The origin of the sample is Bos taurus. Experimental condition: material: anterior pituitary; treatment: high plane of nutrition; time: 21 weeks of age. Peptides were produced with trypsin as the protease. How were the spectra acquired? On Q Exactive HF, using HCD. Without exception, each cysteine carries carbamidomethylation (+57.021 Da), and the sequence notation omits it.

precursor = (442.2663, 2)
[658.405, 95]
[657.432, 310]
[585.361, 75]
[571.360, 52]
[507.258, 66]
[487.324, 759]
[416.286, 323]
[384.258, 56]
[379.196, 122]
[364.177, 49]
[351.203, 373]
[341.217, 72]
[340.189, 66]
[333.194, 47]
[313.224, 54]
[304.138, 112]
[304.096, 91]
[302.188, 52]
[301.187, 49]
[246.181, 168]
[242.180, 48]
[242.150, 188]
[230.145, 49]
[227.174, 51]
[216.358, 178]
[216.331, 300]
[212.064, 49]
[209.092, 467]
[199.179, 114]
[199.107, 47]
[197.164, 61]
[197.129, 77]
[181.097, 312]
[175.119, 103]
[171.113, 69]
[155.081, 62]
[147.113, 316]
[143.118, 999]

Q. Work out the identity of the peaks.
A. 147.113 (y1+ +K); 246.181 (y2+ +V); 416.286 (y4+ +GL); 487.324 (y5+ +A); 657.432 (y7+ +GI); 209.092 (b2-H2O+); 379.196 (b4-H2O+); 507.258 (b6-H2O+); 199.107 (a2+); 242.150 (internal-GIA); 341.217 (internal-AGLV)

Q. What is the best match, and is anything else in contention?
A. EPGIAGLVK
ID confidence: 0.99

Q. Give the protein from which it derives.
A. Thymocyte nuclear protein 1 (THYN1, A0AAA9TG00), residues 121 to 129.

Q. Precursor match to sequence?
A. Computed m/z 442.2660, giving +0.7 ppm error.

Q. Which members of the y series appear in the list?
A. y1, y2, y4, y5 and y7.